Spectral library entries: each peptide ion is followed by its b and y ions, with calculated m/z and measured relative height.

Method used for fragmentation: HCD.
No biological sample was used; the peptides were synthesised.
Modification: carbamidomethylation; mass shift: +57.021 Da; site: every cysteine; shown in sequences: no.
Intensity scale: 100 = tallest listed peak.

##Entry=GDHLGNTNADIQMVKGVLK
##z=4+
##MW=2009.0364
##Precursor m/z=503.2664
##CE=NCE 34
|mz|Abund [%]|assignment|
|---:|---:|---:|
|147.1128|69|y1|
|173.0557|4|b2|
|212.1030|10|b4²⁺|
|260.1969|45|y2|
|272.6945|4|y5²⁺|
|310.1146|70|b3|
|322.2287|5|y6²⁺|
|348.1590|10|b7²⁺|
|387.7489|13|y7²⁺|
|401.2373|5|y11³⁺|
|405.1805|12|b8²⁺|
|416.2867|51|y4|
|423.1987|42|b4|
|440.6990|5|b9²⁺|
|451.7782|45|y8²⁺|
|480.2201|43|b5|
|508.3203|100|y9²⁺|
|544.3817|44|y5|
|565.8337|83|y10²⁺|
|594.2631|57|b6|
|601.3523|78|y11²⁺|
|643.4501|40|y6|
|658.3738|26|y12²⁺|
|695.3107|30|b7|
|774.4906|77|y7|
|809.3536|8|b8|
|902.5492|37|y8|
$$$$

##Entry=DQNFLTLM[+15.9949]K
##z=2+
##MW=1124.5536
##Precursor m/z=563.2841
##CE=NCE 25
|mz|Abund [%]|assignment|
|---:|---:|---:|
|147.1128|15|y1|
|244.0928|100|b2|
|294.1482|22|y2|
|358.1357|33|b3|
|384.7198|1|y6²⁺|
|407.2323|20|y3|
|441.7413|3|y7²⁺|
|505.2041|27|b4|
|505.7706|4|y8²⁺|
|508.2799|65|y4|
|618.2882|6|b5|
|621.3640|55|y5|
|719.3359|2|b6|
|768.4324|31|y6|
|832.4199|1|b7|
|882.4753|66|y7|
|979.4553|1|b8|
$$$$

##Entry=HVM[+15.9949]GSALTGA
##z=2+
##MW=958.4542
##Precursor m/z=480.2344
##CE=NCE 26
|mz|Abund [%]|assignment|
|---:|---:|---:|
|147.0764|84|y2|
|248.1241|79|y3|
|356.6760|13|b7²⁺|
|407.1998|28|b8²⁺|
|599.2606|82|b6|
|712.3447|100|b7|
|813.3923|64|b8|
$$$$

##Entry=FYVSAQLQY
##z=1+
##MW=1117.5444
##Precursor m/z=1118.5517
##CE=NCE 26
|mz|Abund [%]|assignment|
|---:|---:|---:|
|310.1397|23|y2|
|311.1390|31|b2|
|410.2074|23|b3|
|423.2238|15|y3|
|497.2395|12|b4|
|551.2824|29|y4|
|568.2766|26|b5|
|622.3195|8|y5|
|696.3351|82|b6|
|709.3515|11|y6|
|808.4199|11|y7|
|809.4192|100|b7|
|937.4778|44|b8|
$$$$

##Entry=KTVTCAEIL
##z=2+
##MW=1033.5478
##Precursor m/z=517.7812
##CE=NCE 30
|mz|Abund [%]|assignment|
|---:|---:|---:|
|132.1019|44|y1|
|230.1499|2|b2|
|245.1860|20|y2|
|295.6520|2|b5²⁺|
|329.2183|3|b3|
|331.1705|5|b6²⁺|
|395.6918|9|b7²⁺|
|430.2660|2|b4|
|452.2339|1|b8²⁺|
|590.2966|7|b5|
|661.3338|18|b6|
|790.3763|100|b7|
|903.4604|43|b8|
$$$$

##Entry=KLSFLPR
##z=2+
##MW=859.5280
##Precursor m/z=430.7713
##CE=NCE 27
|mz|Abund [%]|assignment|
|---:|---:|---:|
|175.1190|2|y1|
|242.1863|8|b2|
|272.1717|5|y2|
|310.1818|1|y5²⁺|
|329.2183|1|b3|
|385.2558|5|y3|
|476.2867|1|b4|
|532.3242|10|y4|
|589.3708|1|b5|
|619.3562|100|y5|
|732.4403|60|y6|
$$$$

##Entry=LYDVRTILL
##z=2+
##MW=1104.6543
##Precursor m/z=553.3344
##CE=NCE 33
|mz|Abund [%]|assignment|
|---:|---:|---:|
|132.1019|16|y1|
|245.1860|15|y2|
|277.1547|7|b2|
|374.7030|4|b6²⁺|
|392.1816|5|b3|
|615.4188|7|y5|
|647.3511|4|b5|
|714.4872|33|y6|
|748.3988|19|b6|
|829.5142|100|y7|
|861.4828|39|b7|
|974.5670|18|b8|
|992.5775|33|y8|
$$$$

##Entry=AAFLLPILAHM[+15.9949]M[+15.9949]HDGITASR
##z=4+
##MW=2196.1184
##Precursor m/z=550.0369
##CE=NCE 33
|mz|Abund [%]|assignment|
|---:|---:|---:|
|143.0815|18|b2|
|175.1190|11|y1|
|290.1499|23|b3|
|403.2340|6|b4|
|428.7172|3|y8²⁺|
|434.2358|11|y4|
|528.9255|4|y14³⁺|
|561.2765|100|y15³⁺|
|575.7526|6|y10²⁺|
|598.9712|26|y16³⁺|
|604.3413|18|y6|
|644.2820|19|y11²⁺|
|679.8007|18|y12²⁺|
|719.3682|8|y7|
|736.3427|35|y13²⁺|
|792.8847|15|y14²⁺|
|841.4111|45|y15²⁺|
|856.4272|7|y8|
|897.9531|4|y16²⁺|
$$$$

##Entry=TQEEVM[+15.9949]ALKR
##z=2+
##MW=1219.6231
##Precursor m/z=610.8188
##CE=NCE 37
|mz|Abund [%]|assignment|
|---:|---:|---:|
|175.1190|54|y1|
|230.1135|100|b2|
|303.2139|19|y2|
|317.6889|2|y5²⁺|
|359.1561|21|b3|
|367.2231|5|y6²⁺|
|416.2980|15|y3|
|431.7444|3|y7²⁺|
|487.3351|39|y4|
|488.1987|10|b4|
|496.2657|4|y8²⁺|
|560.2950|1|y9²⁺|
|587.2672|2|b5|
|634.3705|34|y5|
|733.4389|31|y6|
|862.4815|34|y7|
|991.5241|67|y8|
|1119.5826|1|y9|
$$$$

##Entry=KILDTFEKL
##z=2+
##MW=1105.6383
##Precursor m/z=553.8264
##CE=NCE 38
|mz|Abund [%]|assignment|
|---:|---:|---:|
|132.1019|13|y1|
|242.1863|19|b2|
|260.1969|100|y2|
|355.2704|14|b3|
|389.2395|26|y3|
|470.2973|15|b4|
|536.3079|22|y4|
|571.3450|12|b5|
|637.3555|27|y5|
|718.4134|15|b6|
|752.3825|37|y6|
|847.4560|32|b7|
|865.4666|58|y7|
|975.5510|5|b8|
|978.5506|19|y8|
$$$$

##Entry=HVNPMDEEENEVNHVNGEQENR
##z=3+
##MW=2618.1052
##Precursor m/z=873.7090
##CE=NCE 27
|mz|Abund [%]|assignment|
|---:|---:|---:|
|175.1190|5|y1|
|237.1346|100|b2|
|289.1619|9|y2|
|351.1775|31|b3|
|418.2045|3|y3|
|541.7523|10|y9²⁺|
|546.2631|9|y4|
|579.2708|3|b5|
|598.7738|10|y10²⁺|
|648.3080|3|y11²⁺|
|662.7592|8|b11²⁺|
|694.2977|7|b6|
|732.3271|11|y6|
|769.8508|7|y13²⁺|
|823.3403|5|b7|
|834.3721|3|y14²⁺|
|837.8443|15|b14²⁺|
|846.3701|45|y7|
|887.3785|14|b15²⁺|
|898.8934|3|y15²⁺|
|944.4000|4|b16²⁺|
|945.4385|22|y8|
|952.3829|5|b8|
|963.4146|12|y16²⁺|
|1020.9281|6|y17²⁺|
|1037.4320|3|b18²⁺|
|1081.4255|4|b9|
|1082.4973|15|y9|
|1086.4484|6|y18²⁺|
|1134.9747|60|y19²⁺|
|1165.9825|5|b20²⁺|
|1191.9962|88|y20²⁺|
|1195.4684|3|b10|
|1196.5403|20|y10|
|1241.5304|13|y21²⁺|
|1295.6086|5|y11|
|1324.5110|7|b11|
|1423.5795|5|b12|
|1537.6223|8|b13|
$$$$

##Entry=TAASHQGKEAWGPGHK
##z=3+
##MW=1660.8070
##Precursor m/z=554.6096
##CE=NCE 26
|mz|Abund [%]|assignment|
|---:|---:|---:|
|147.1128|6|y1|
|173.0921|25|b2|
|244.1292|5|b3|
|341.1770|2|y6²⁺|
|391.2012|2|b8²⁺|
|438.2459|4|y4|
|441.2169|2|y8²⁺|
|455.7225|10|b9²⁺|
|468.2201|2|b5|
|491.2411|19|b10²⁺|
|495.2674|16|y5|
|533.7751|7|y10²⁺|
|584.2807|11|b11²⁺|
|596.2787|4|b6|
|597.8044|6|y11²⁺|
|612.7914|3|b12²⁺|
|653.3002|2|b7|
|666.3338|15|y12²⁺|
|681.3467|14|y6|
|689.8286|2|b14²⁺|
|709.8499|21|y13²⁺|
|745.3684|100|y14²⁺|
|752.3839|10|y7|
|758.3580|16|b15²⁺|
|780.8870|8|y15²⁺|
|781.3951|13|b8|
|881.4265|6|y8|
$$$$